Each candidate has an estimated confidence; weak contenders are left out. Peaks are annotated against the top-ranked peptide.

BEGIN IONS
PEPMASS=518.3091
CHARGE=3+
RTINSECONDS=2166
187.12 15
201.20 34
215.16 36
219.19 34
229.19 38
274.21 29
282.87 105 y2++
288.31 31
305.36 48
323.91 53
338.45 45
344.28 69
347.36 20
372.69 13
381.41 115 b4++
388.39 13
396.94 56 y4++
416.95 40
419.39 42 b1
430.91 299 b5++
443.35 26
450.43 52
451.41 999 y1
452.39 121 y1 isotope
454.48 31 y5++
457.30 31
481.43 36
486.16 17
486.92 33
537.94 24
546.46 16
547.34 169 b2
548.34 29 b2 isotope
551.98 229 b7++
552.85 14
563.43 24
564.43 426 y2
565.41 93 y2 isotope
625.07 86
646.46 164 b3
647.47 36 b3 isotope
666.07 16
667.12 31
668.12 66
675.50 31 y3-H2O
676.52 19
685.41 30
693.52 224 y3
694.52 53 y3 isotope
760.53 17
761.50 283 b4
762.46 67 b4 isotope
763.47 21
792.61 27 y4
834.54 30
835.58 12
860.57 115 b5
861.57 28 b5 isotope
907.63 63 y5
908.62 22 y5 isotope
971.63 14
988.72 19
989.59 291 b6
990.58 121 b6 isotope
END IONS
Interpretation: [iTRAQ8plex]-NQVDVEIK[iTRAQ8plex]
Confidence: very high, 99%
Modified residues: an iTRAQ 8-plex tag on the N-terminus and an iTRAQ 8-plex tag on K8; Elemental formula: C54[13C]14H117N17[15N]2O21; Calculated mass: 1551.9082 Da; Precursor error: -1.7 ppm; Intensity explained: 79%; Bond coverage: 7 of 7; Residues the ladder does not order: none

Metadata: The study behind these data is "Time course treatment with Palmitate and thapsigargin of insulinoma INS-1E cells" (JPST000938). The origin of the sample is Rattus rattus. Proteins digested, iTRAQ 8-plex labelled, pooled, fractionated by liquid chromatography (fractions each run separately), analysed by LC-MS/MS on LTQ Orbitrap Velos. Experimental condition: material: INS-1E insulinoma cells; strain: INS-1E. Protease: trypsin. The instrument in this experiment was LTQ Orbitrap Velos; ions were fragmented by CID. Fragment masses are of low resolution, good to about 0.5 m/z.